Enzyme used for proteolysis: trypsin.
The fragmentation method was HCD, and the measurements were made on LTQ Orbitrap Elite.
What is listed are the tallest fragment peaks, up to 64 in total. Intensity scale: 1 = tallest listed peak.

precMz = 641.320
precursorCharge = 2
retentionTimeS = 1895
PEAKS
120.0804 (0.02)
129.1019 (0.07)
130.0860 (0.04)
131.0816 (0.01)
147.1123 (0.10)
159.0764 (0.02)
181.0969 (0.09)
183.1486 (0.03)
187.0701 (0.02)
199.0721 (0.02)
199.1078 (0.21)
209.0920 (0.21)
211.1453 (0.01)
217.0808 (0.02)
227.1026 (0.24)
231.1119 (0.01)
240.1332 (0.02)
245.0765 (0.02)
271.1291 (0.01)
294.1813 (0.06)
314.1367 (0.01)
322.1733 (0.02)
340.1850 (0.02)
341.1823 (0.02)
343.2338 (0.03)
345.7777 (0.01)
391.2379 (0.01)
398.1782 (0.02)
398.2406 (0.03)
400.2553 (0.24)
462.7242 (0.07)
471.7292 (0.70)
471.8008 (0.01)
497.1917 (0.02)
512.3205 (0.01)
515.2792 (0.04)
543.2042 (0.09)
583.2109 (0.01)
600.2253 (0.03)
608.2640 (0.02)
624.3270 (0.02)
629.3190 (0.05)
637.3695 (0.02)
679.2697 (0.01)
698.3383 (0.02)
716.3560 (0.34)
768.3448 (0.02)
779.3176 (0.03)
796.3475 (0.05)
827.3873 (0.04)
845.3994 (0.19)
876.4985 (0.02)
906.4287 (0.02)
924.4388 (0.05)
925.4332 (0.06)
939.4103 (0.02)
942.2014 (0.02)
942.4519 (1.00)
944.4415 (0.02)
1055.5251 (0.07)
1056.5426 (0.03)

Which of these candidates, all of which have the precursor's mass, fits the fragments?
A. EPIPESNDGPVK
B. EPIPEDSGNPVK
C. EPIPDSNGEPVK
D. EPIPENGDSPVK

Answer: A
Matches among the b and y ions: 13 for A, 11 for B, 10 for C and 10 for D.

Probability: 0.99
Marked peaks: 129.1019 = y1-18, 130.0860 = y1-17, 147.1123 = y1, 183.1486 = internal-PI-28, 199.0721 = internal-ES-18, 199.1078 = a2, 209.0920 = b2-18, 211.1453 = internal-PI, 217.0808 = internal-ES, 227.1026 = b2, 314.1367 = internal-PES, 322.1733 = b3-18, 340.1850 = b3, 343.2338 = y3, 400.2553 = y4, 462.7242 = y9-18^2, 471.7292 = y9^2, 515.2792 = y5, 543.2042 = internal-PESND, 600.2253 = internal-PESNDG, 629.3190 = y6, 698.3383 = y7-18, 716.3560 = y7, 827.3873 = y8-18, 845.3994 = y8, 924.4388 = y9-18, 925.4332 = y9-17, 939.4103 = b9, 942.4519 = y9, 1055.5251 = y10